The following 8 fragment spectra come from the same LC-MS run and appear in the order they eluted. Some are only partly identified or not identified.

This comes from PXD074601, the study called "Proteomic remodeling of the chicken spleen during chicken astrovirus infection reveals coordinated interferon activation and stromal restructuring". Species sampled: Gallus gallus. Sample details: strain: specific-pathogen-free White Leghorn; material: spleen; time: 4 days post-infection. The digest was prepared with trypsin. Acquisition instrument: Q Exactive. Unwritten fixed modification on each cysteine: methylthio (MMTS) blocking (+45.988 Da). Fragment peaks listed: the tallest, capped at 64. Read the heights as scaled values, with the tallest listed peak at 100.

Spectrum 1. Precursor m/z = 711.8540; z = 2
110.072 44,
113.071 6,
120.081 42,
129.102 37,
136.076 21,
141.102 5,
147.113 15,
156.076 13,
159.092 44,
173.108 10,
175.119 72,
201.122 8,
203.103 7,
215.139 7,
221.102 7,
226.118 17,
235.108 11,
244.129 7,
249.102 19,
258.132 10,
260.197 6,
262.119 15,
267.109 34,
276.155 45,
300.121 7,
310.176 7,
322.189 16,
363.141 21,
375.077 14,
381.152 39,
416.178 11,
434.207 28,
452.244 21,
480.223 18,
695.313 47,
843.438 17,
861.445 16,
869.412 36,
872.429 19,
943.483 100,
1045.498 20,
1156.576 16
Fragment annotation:
110.072  imm. H
175.119  y(1)
267.109  b(2)
363.141  b(3)-H2O
381.152  b(3)
480.223  b(4)
943.483  y(9)
Proposed sequence: EHNVPGLEGVDTR
How sure: 40%
Runners-up: something else - 60%

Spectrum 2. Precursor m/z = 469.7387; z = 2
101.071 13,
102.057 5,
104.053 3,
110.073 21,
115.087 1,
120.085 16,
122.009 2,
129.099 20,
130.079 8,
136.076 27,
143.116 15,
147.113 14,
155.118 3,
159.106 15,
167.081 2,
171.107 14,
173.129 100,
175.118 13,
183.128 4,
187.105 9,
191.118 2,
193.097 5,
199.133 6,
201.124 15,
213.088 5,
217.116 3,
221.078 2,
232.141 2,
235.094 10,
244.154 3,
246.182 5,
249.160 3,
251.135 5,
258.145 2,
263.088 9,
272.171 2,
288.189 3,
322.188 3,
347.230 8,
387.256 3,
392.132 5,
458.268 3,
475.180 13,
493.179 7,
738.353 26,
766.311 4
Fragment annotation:
147.113  y(1)
173.129  a(2)
201.124  b(2)
246.182  y(2)
347.230  y(3)
392.132  int(CIE)
493.179  int(CIET)
738.353  y(6)
Proposed sequence: TVCIETVK
How sure: 60%
Runners-up: something else - 40%

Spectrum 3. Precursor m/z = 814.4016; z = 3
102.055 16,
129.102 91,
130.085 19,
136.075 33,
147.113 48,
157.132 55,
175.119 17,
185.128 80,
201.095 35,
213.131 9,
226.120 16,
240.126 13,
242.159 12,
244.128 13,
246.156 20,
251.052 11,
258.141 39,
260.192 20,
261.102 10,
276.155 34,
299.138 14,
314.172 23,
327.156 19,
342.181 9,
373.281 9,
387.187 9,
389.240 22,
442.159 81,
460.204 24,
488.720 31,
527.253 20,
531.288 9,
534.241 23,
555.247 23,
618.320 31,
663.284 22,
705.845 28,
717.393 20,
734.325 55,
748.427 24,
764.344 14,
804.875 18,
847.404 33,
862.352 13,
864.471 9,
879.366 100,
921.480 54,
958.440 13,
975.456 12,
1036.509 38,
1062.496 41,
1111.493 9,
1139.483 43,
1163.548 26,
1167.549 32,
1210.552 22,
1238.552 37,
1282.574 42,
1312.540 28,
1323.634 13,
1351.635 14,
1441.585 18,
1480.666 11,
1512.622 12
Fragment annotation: none made
Proposed sequence: unidentified
A peptide near this m/z would explain some peaks: IAECTSQLAEEEEK/2 at m/z 813.35, with y(1) 147.113, b(2) 185.128, y(2) 276.155, b(3) 314.172, y(4) 534.241, y(5) 663.284, y(6) 734.325, y(7) 847.404, y(9) 1062.496, y(10) 1163.548, y(11) 1312.540, y(12) 1441.585, y(13) 1512.622

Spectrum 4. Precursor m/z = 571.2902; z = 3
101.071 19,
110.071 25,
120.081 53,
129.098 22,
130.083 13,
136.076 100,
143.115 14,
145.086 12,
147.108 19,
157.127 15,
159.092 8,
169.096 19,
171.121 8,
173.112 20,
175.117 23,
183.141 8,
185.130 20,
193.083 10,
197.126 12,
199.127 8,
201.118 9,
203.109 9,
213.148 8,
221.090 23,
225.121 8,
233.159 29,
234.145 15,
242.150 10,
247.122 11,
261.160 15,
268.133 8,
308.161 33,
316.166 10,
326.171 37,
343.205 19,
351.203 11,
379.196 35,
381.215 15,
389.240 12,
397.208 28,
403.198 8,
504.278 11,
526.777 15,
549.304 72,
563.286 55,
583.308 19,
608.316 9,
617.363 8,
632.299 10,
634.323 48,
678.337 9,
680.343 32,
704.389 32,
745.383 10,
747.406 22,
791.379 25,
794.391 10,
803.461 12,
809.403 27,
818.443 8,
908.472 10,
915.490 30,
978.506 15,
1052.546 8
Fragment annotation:
101.071  imm. Q
120.081  imm. F
Proposed sequence: ISVPSSSM(ox)FLQVSNIS
How sure: 35%
Runners-up: something else - 65%
Likely also present: YGIQMPAFSK/2 at m/z 571.29, with b(2) 221.090, y(2) 234.145, y(3) 381.215, y(5) 549.304, y(6) 680.343, y(9) 978.506

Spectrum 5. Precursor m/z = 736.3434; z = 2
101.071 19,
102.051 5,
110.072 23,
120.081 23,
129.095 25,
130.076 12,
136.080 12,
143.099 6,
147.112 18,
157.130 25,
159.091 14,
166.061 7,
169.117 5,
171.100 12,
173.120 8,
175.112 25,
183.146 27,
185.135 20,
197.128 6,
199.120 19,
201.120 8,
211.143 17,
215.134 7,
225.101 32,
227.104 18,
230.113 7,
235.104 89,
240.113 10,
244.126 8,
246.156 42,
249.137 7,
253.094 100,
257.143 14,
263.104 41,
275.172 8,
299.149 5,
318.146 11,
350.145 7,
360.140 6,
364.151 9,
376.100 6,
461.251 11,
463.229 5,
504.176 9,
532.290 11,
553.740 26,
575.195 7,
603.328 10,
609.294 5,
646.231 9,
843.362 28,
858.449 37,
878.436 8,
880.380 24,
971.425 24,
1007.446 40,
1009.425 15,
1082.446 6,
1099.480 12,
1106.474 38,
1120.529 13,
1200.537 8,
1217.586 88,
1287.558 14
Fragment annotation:
101.071  imm. Q
159.091  imm. W
843.362  y(6)
971.425  y(7)
1082.446  y(8)-NH3
1099.480  y(8)
1200.537  y(9)
1287.558  y(10)
Proposed sequence: ALSTQQGCLWYR
How sure: 85%
Runners-up: something else - 15%
Likely also present: DHPICPVMLGDAR/2 at m/z 735.34, with y(2) 246.156, b(2) 253.094, b(3) 350.145, b(4) 463.229, y(8) 858.449, y(9) 1007.446, y(10) 1120.529, y(11) 1217.586

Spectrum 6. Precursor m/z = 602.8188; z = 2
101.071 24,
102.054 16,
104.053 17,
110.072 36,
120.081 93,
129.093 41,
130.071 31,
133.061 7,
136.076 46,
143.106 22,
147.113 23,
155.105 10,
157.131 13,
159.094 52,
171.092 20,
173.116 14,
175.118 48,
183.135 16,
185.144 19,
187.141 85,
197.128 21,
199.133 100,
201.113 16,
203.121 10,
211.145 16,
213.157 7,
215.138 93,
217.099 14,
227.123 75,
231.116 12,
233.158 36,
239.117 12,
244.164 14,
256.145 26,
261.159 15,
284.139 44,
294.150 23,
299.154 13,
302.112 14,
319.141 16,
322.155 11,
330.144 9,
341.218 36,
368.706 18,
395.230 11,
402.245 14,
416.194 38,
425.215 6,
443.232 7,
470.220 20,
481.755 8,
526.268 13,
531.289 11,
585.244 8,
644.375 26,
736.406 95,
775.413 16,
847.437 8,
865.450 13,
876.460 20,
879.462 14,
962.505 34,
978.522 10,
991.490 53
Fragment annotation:
102.054  a(1)
104.053  imm. M
120.081  imm. F
147.113  y(1)
215.138  a(2)
368.706  y(6)^2+
395.230  y(3)
443.232  int(PLMT)
481.755  y(8)^2+
526.268  y(4)
736.406  y(6)
847.437  y(7)-H2O
865.450  y(7)
962.505  y(8)
Proposed sequence: ELPEPLMTFK
How sure: 85%
Runners-up: something else - 15%

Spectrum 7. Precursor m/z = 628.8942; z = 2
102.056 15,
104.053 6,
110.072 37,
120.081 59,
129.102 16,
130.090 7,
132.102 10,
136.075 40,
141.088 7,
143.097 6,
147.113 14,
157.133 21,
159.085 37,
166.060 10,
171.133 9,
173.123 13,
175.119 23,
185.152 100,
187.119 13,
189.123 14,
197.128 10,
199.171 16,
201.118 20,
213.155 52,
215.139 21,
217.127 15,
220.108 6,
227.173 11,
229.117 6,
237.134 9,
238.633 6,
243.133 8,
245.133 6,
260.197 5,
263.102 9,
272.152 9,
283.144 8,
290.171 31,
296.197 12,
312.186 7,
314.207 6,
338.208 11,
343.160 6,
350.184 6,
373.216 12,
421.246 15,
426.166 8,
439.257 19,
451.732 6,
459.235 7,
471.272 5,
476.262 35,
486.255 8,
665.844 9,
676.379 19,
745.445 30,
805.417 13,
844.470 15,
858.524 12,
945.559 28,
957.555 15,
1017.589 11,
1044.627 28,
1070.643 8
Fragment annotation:
129.102  y(1)-H2O
147.113  y(1)
260.197  y(2)
745.445  y(7)
858.524  y(8)
945.559  y(9)
1044.627  y(10)
Proposed sequence: LVVSLGSIDLLK
How sure: 90%
Runners-up: n/a

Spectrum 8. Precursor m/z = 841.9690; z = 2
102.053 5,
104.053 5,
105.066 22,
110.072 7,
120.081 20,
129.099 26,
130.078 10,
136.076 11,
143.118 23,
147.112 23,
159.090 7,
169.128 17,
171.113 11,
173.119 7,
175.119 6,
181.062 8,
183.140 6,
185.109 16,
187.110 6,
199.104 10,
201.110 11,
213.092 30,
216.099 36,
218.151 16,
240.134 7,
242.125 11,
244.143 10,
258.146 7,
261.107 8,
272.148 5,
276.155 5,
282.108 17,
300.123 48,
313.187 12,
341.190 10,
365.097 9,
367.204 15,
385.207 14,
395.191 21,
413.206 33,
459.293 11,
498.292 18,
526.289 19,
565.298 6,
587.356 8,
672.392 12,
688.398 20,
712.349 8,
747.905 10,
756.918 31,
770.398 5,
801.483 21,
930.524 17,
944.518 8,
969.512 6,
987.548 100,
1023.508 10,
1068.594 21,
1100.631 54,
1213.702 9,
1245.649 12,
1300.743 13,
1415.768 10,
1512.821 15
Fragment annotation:
102.053  imm. E
143.118  a(2)
147.112  y(1)
171.113  b(2)
258.146  y(2)-H2O
276.155  y(2)
747.905  y(13)-H2O^2+
756.918  y(13)^2+
801.483  y(7)
930.524  y(8)
1512.821  y(13)
Proposed sequence: LGKIPDEEVKQAVEK
How sure: 45%
Runners-up: something else - 55%